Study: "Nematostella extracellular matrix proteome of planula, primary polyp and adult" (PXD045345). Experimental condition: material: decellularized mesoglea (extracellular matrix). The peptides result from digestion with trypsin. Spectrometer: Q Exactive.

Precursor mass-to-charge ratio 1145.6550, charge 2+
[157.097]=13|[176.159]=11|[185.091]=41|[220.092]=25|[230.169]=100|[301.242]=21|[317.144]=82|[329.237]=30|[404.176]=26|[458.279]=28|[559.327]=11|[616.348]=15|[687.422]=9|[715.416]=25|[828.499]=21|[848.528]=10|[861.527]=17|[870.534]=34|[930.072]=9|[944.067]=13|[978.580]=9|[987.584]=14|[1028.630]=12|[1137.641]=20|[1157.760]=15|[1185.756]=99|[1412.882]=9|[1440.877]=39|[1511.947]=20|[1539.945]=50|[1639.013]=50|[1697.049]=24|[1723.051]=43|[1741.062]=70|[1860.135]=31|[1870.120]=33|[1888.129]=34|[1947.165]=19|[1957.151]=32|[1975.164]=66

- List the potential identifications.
  [+229.1629]-VETGVLK[+229.1629]PGTVVTFSPSN (very high)

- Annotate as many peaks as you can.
  y2 220.09; y3 317.14; y4 404.18; b1 329.24; b2 458.28; b3 559.33; b4 616.35; b5 715.42; b6 828.50; b7 1185.76; b10 1440.88; b11 1539.95; b12 1639.01; b13(2+) 870.53; b14(2+) 944.07; b15(2+) 987.58; b13-H2O(2+) 861.53; b15-H2O(2+) 978.58; a1 301.24; a5 687.42; a7 1157.76; a10 1412.88; a11 1511.95; internal GV 157.10; internal SP 185.09; cleaved tag 230.17

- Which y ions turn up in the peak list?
  y2, y3 and y4.